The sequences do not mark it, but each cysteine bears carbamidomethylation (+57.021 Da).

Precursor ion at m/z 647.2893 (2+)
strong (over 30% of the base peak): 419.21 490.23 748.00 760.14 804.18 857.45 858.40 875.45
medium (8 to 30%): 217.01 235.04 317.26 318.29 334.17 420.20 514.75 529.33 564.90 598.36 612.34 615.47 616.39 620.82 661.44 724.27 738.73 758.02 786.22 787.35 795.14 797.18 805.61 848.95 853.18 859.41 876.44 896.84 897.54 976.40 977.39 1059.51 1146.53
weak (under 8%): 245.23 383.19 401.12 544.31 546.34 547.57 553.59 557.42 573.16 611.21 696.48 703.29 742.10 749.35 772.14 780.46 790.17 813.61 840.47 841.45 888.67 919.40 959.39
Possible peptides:
1. GIFGGNSGNAPSSE	99%
Mods: none
Molecular formula: C53H80N16O22
Mass error: +0.6 ppm
Bonds covered: 8 of 13
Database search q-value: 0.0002
Residues the ladder does not order: G1-F3, G5-N6, G8-N9, P11-S12
Annotated peaks: y2-H2O 217.01; y2 235.04; y4-H2O 401.12; y4 419.21; y4 13C 420.20; y5 490.23; b6-NH3 529.33; b6 546.34; b7-NH3 616.39; y7 661.44; b10-H2O 857.45; b10-NH3 858.40; b10-NH3 13C 859.41; b10 875.45; b10 13C 876.44; y10 919.40; y11-NH3 959.39; y11 976.40; y11 13C 977.39; b12 1059.51; b13 1146.53

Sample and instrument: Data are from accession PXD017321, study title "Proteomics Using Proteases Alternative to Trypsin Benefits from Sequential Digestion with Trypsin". The sample originates from Schizosaccharomyces pombe OY26. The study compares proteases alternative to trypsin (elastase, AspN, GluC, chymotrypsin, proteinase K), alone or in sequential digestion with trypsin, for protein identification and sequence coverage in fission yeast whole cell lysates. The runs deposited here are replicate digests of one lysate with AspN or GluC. Conditions of this sample: strain: oy26; material: whole cell lysate; extract: in-gel digest with GluC. The protein sample was treated with Glu-C for digestion. MS2 spectra: CID, acquired on LTQ Orbitrap Elite. Fragment m/z values are accurate only to about 0.5.